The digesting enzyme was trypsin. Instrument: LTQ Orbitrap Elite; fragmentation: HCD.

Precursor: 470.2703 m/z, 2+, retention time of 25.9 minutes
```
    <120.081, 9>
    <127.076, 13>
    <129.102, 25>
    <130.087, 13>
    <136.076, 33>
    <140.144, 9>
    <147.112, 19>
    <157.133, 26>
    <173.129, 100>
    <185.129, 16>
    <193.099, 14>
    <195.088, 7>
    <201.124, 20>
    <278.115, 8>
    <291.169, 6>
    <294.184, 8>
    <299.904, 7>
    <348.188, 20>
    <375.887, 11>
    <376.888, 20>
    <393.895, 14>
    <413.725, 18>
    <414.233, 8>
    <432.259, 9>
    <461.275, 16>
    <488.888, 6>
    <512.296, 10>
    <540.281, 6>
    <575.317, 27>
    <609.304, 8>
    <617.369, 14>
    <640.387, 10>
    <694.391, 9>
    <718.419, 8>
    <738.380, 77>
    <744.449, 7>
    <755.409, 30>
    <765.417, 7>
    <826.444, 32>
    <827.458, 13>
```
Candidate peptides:
- LADKFFAK (confidence 99%)
PTMs: none; Molecular formula: C46H70N10O11; Precursor mass error: +3.7 ppm; Bond coverage: 5 of 7; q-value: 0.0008; Neutral mass: 938.526 Da
Peak annotations: y6-NH3 at 738.380; y7 at 826.444; y6 at 755.409; b5 at 575.317; a2 at 157.133; y1-H2O at 129.102; y2-NH3 at 201.124; y3-NH3 at 348.188; y1 at 147.112; y7(2+) at 413.725; b2 at 185.129; y1-NH3 at 130.087; y5 at 640.387; Imm-F at 120.081